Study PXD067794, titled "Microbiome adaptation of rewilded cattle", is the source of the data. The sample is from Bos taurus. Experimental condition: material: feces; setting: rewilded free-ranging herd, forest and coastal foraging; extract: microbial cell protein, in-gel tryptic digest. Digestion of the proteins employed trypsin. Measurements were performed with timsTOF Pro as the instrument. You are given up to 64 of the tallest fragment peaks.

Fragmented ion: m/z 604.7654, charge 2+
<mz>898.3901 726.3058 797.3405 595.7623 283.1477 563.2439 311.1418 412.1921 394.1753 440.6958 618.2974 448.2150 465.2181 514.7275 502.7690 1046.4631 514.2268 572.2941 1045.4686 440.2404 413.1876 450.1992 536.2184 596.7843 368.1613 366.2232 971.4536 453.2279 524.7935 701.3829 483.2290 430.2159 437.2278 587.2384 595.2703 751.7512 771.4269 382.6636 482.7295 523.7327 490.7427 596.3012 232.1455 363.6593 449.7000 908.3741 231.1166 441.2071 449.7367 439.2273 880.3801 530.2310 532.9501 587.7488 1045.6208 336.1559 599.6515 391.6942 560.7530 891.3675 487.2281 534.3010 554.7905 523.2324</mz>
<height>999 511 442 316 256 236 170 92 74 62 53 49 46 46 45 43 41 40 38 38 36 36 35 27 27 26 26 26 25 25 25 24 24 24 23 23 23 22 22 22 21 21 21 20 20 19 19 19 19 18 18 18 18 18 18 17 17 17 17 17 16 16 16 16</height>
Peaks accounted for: {"448.2150": "y4", "563.2439": "y5 +D", "726.3058": "y6 +Y", "363.6593": "y6(2+)", "797.3405": "y7 +A", "898.3901": "y8 +T", "449.7000": "y8(2+)", "1045.4686": "y9 +F", "523.2324": "y9(2+)", "311.1418": "b2 +YF", "412.1921": "b3 +T", "483.2290": "b4 +A", "880.3801": "y8-18", "440.6958": "y8-18(2+)", "514.2268": "y9-18(2+)", "514.7275": "y9-17(2+)", "394.1753": "b3-18", "465.2181": "b4-18", "283.1477": "a2", "595.7623": "prec-18(2+)", "336.1559": "internal-TAY", "1046.4631": "y9 isotope"}
Peptide candidates:
1. YFTAYDTN(+0.98)GR	strong, 95%
Monoisotopic mass: 1207.5146 Da | Precursor mass error: +1.4 ppm | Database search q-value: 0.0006 | Taxon: Bos taurus